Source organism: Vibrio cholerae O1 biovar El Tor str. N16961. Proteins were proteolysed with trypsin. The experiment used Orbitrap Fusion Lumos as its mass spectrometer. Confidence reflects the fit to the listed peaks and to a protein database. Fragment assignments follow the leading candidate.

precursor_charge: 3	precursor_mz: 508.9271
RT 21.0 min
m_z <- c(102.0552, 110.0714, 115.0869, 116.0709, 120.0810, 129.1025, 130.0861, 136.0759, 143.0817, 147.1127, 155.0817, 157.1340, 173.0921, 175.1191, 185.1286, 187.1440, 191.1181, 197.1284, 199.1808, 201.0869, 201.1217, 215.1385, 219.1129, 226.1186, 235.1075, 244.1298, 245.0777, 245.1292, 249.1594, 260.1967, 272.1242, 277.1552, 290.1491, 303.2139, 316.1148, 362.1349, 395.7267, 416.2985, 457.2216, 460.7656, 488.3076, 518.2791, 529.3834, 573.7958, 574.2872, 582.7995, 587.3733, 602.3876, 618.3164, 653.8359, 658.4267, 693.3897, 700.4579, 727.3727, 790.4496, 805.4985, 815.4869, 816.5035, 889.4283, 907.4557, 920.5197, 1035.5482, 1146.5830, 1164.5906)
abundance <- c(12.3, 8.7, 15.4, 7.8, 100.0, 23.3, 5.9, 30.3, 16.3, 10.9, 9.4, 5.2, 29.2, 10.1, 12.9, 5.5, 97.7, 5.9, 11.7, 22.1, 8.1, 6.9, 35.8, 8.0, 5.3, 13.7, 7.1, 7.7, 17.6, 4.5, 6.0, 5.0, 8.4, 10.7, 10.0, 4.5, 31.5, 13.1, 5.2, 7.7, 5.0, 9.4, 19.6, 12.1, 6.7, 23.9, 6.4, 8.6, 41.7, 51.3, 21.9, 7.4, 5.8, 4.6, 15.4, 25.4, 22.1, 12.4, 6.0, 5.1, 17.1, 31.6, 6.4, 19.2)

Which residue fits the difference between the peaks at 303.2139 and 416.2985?
The residue mass of leucine or isoleucine (L/I) is 113.0841, which matches the gap of 113.0846.

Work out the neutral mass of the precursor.
1523.759 Da, found by subtracting 1.00728 from the m/z and multiplying the difference by 3.

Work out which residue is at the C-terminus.
Lysine, written K.

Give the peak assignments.
102.0552 (imm. E) | 115.0869 (AA-CO internal) | 120.0810 (imm. F) | 129.1025 (y1-H2O) | 130.0861 (y1-NH3) | 143.0817 (AA internal) | 147.1127 (y1) | 173.0921 (AE-CO internal) | 191.1181 (a2) | 201.0869 (AE internal) | 219.1129 (b2) | 245.0777 (ED internal) | 272.1242 (AAE internal) | 290.1491 (b3) | 303.2139 (y2) | 316.1148 (AED internal) | 416.2985 (y3) | 460.7656 (y7^2+) | 518.2791 (y8^2+) | 529.3834 (y4) | 573.7958 (y9-H2O^2+) | 574.2872 (y9-NH3^2+) | 582.7995 (y9^2+) | 618.3164 (y10^2+) | 653.8359 (y11^2+) | 658.4267 (y5) | 727.3727 (y12^2+) | 805.4985 (y6) | 920.5197 (y7) | 1035.5482 (y8) | 1146.5830 (y9-H2O) | 1164.5906 (y9)

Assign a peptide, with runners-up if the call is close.
1) AFAAEDDFEIIRK - 99%

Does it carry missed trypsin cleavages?
Yes; the enzyme missed 1, after R12.

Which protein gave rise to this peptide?
Cell division protein ZipA (zipA, Q9KTD2), residues 54 to 66.

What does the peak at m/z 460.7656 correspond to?
You are looking at y7^2+ at m/z 460.7656, which corresponds to the last 7 residues (DFEIIRK), charge 2+.

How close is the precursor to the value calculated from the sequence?
A theoretical m/z of 508.9279 puts the error at -1.7 ppm.